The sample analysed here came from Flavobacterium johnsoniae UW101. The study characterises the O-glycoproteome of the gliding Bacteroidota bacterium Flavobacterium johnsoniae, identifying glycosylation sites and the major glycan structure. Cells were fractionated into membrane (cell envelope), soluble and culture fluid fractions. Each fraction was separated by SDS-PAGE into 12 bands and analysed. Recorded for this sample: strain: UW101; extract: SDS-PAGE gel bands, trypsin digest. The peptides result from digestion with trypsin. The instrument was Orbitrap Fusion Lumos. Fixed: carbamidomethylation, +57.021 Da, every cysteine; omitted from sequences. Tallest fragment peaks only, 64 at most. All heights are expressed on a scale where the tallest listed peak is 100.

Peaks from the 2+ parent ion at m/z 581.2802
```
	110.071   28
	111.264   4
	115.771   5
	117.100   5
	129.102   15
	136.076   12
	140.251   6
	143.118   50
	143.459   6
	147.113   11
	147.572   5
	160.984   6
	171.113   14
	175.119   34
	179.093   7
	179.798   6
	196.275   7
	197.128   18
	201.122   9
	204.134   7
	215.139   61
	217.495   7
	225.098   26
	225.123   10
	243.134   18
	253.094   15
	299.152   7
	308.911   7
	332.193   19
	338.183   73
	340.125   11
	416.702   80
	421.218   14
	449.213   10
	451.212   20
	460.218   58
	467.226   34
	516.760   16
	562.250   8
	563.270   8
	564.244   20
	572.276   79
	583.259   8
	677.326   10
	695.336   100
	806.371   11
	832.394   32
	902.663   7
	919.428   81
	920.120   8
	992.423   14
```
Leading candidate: ELSHDIEYR
ID confidence: 99%
Modifications: none | Formula: C50H76N14O18 | Calculated monoisotopic mass: 1160.5462 Da | Precursor error: -0.3 ppm | Explained intensity: 75% | Backbone bonds with an ion: 7 of 8 | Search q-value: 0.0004 | Source protein: VWFA domain-containing protein (Fjoh_2058, A5FI82) | Position in protein: 842-850 | Cleavage: one end was not made by the enzyme | Stretches of unproven order: D5-I6
Peak assignments: 695.336: b6, 919.428: y7, 416.702: y6^2, 572.276: prec-H2O^2, 338.183: y2, 215.139: a2, 460.218: y7^2, 175.119: y1, 467.226: b4, 832.394: y6, 110.071: imm. H, 225.098: int SH, 564.244: b5-H2O, 451.212: y7-H2O^2, 243.134: b2, 516.760: y8^2, 253.094: int HD, 136.076: imm. Y, 340.125: int SHD, 806.371: b7-H2O, 225.123: b2-H2O, 677.326: b6-H2O, 449.213: b4-H2O, 201.122: int LS